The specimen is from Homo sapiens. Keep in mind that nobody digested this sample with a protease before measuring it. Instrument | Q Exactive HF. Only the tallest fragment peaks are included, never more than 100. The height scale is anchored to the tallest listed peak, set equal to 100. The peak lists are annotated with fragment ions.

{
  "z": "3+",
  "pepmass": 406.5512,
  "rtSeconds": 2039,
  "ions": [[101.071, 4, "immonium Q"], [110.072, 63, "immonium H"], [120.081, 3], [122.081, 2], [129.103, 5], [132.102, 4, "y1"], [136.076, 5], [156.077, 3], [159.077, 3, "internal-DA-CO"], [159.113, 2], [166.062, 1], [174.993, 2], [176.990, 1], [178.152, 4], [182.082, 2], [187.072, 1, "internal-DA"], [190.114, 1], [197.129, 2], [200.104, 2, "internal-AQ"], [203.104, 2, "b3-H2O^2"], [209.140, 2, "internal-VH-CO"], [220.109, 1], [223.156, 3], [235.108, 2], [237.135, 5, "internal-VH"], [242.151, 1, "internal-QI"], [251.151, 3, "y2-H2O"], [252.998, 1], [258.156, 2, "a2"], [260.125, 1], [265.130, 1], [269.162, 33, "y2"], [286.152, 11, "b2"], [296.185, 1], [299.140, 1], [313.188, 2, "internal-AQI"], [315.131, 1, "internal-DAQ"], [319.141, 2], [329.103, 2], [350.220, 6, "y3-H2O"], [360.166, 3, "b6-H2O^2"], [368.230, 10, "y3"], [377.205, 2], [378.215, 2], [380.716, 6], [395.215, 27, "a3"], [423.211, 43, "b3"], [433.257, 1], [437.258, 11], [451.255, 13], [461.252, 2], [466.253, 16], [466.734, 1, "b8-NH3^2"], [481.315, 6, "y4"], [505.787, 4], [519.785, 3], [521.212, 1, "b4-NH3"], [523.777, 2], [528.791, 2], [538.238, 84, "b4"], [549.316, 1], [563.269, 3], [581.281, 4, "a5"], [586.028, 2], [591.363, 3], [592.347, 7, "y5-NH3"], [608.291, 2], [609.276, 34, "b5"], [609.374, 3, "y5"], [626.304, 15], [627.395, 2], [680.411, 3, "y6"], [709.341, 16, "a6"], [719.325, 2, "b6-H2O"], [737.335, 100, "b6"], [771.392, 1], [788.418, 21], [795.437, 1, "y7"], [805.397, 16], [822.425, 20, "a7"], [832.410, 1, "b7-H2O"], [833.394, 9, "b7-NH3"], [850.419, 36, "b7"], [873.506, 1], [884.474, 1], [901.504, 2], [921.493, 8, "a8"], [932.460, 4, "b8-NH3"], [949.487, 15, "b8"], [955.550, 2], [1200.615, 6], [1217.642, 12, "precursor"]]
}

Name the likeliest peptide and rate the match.
REHDAQIVHI
P(correct): 99%

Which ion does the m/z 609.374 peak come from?
For m/z 609.374, the assignment is y5: the last 5 residues (QIVHI), charge 1+.